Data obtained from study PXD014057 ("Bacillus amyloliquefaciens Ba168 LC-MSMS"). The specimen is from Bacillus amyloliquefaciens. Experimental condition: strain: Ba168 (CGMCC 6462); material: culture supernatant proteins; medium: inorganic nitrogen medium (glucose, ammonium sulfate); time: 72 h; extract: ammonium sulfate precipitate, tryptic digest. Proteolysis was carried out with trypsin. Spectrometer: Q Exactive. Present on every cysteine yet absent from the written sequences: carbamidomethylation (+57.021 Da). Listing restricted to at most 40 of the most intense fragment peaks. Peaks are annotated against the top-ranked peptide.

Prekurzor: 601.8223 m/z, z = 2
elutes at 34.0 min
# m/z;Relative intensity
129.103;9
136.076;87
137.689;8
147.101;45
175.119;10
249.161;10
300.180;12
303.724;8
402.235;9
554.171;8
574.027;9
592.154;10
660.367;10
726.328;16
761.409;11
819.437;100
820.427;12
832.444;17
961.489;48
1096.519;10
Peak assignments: y1 +R at 175.119 | y6 at 660.367 | y7 +T at 761.409 | y8 +A at 832.444 | y9 +E at 961.489
Ranked matches:
- IQEATGLSVER [99%]
Molecular formula: C50H87N15O19 | Precursor error: -0.2 ppm | Observed mass: 1201.630 Da | Residues whose order the peaks leave open: I1-Q2, G6-E10